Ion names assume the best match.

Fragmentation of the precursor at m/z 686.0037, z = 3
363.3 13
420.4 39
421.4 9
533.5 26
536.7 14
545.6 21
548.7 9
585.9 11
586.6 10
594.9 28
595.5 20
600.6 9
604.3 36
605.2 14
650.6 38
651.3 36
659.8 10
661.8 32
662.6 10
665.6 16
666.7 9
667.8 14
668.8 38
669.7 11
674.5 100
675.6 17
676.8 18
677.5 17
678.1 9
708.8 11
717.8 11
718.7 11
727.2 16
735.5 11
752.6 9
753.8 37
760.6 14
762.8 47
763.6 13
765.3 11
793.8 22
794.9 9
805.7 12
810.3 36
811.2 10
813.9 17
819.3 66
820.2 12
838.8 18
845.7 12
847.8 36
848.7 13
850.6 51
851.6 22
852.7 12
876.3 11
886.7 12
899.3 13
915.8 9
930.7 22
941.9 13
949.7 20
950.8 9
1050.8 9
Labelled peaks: 819.3 [b16^2+]; 850.6 [y8]; 762.8 [b15^2+]; 420.4 [y4]; 668.8 [y13^2+]; 810.3 [b16-18^2+]; 847.8 [b17^2+]; 604.3 [b12^2+ or y6]; 661.8 [b13^2+]; 533.5 [y5]; 851.6 [y8 M+1]; 949.7 [y9]; 727.2 [b14^2+]; 363.3 [y3]; 735.5 [y7]; 876.3 [b18^2+]; 950.8 [y9 M+1]; 421.4 [y4 M+1]; 1050.8 [y10]
Sequence: EHGSVPLGQTTVDMAIGGMR
Confidence: secure, 99%
Molecular formula: C85H142N26O29S2
Theoretical neutral mass: 2054.9877 Da
Precursor mass error: +0.7 ppm
Neutral mass: 2054.989 Da

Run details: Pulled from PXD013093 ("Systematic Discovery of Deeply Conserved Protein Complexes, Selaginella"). Sample organism: Selaginella moellendorffii. Sample conditions: run type: fraction series; material: green tissue; extract: native protein extract, size exclusion chromatography; fraction: SEC fraction 23. Cleaved with trypsin. Tandem mass spectra were obtained on Orbitrap Fusion Lumos. Fragment m/z values are accurate only to about 0.5.